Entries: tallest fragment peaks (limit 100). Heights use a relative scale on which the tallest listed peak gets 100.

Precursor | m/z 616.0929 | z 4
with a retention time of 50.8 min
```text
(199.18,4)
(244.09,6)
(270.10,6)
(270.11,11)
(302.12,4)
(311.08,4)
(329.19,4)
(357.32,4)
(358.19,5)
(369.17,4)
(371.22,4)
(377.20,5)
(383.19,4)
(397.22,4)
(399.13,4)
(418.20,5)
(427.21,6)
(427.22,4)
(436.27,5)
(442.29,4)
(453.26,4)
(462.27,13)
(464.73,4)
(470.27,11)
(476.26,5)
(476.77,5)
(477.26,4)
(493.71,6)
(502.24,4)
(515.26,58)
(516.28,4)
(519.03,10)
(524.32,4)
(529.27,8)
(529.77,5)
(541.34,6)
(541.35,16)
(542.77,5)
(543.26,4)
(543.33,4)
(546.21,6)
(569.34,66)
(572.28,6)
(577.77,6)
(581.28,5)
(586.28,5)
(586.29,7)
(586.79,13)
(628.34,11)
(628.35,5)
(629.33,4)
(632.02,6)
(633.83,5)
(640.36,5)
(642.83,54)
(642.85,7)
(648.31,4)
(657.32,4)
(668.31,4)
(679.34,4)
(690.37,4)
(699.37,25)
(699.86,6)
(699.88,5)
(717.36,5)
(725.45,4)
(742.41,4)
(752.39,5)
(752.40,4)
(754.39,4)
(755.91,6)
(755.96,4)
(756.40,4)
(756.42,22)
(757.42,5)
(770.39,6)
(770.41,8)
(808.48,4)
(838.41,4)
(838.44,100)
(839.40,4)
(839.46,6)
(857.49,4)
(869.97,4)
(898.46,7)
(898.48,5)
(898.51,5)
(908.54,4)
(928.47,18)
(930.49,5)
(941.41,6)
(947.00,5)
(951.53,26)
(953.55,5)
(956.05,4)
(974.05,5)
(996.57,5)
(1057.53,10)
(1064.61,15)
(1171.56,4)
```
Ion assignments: 418.20: y4 | 515.26: y5 | 628.34: y6 | 756.42: y7 | 928.47: y9 | 1057.53: y10 | 529.27: y10^2 | 1171.56: y11 | 586.29: y11^2 | 642.83: y12^2 | 699.37: y13^2 | 755.91: y14^2 | 869.97: y16^2 | 898.48: y17^2 | 947.00: y18^2 | 470.27: b4 | 569.34: b5 | 838.44: b8 | 951.53: b9 | 476.26: b9^2 | 1064.61: b10 | 974.05: b18^2 | 577.77: y11-NH3^2 | 633.83: y12-H2O^2 | 690.37: y13-H2O^2 | 329.19: a3 | 541.35: a5 | 244.09: int(NE) | 270.11: int(PGD)
ID: AREIVPGDLLILNEGDKIPADGR (prob. 0.99)
Molecular formula: C107H181N31O35 | Theoretical neutral mass: 2460.3336 Da | Error: +3.6 ppm | Backbone bonds with an ion: 15 of 22 | Species: Candidatus Lokiarchaeum

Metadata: This sample is of Candidatus Lokiarchaeum ossiferum origin. The study asks which proteins interact with the archaeal actin homologue (Lokiactin) in the Asgard archaeon Candidatus Lokiarchaeum ossiferum, as part of work on actin-dependent protrusion dynamics and crawling motility. Formaldehyde-crosslinked enrichment cultures were lysed, and Lokiactin complexes were immunoprecipitated with an anti-Lokiactin antibody, with IgG beads as the negative control, in replicate pull-downs. Recorded for this sample: material: formaldehyde-crosslinked cell lysate; treatment: anti-Lokiactin antibody pull-down; extract: immunoprecipitation, on-bead digest. Proteolytic enzyme: trypsin. The mass spectrometer used for acquisition was timsTOF HT.